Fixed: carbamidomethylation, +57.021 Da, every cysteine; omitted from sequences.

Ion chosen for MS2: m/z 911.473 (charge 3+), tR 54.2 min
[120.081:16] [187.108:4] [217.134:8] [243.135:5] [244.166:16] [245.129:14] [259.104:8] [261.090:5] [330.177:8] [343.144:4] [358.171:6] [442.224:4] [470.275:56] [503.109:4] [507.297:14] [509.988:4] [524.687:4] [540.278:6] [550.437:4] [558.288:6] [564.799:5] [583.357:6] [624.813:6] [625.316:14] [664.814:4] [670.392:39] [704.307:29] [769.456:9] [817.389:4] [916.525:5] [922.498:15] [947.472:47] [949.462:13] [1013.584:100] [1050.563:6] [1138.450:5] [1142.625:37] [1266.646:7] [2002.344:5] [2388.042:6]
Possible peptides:
1. GSNVSLTLDMSSLGNIEPFVSIPTPR isolated at M+1	90%
Modified residues: none; Elemental formula: C119H195N31O40S; Theoretical neutral mass: 2730.3898 Da; Order taken from the database: G1-N3, S5-L6, T7-I16, P23-R26
Peak assignments:
[120.081:16] [imm F] [187.108:4] [VS internal] [217.134:8] [PF-CO internal] [243.135:5] [IE internal] [244.166:16] [n/a] [245.129:14] [PF internal] [259.104:8] [b3] [261.090:5] [n/a] [330.177:8] [a4] [343.144:4] [n/a] [358.171:6] [b4] [442.224:4] [n/a] [470.275:56] [y4] [503.109:4] [n/a] [507.297:14] [y9²⁺] [509.988:4] [n/a] [524.687:4] [n/a] [540.278:6] [b6-H2O] [550.437:4] [n/a] [558.288:6] [b6] [564.799:5] [n/a] [583.357:6] [y5] [624.813:6] [n/a] [625.316:14] [n/a] [664.814:4] [n/a] [670.392:39] [y6] [704.307:29] [n/a] [769.456:9] [y7] [817.389:4] [n/a] [916.525:5] [y8] [922.498:15] [n/a] [947.472:47] [n/a] [949.462:13] [n/a] [1013.584:100] [y9] [1050.563:6] [n/a] [1138.450:5] [n/a] [1142.625:37] [y10] [1266.646:7] [n/a] [2002.344:5] [n/a] [2388.042:6] [n/a]

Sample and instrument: The sample was obtained from Homo sapiens. The proteins were cleaved with trypsin. Fragmentation used: HCD.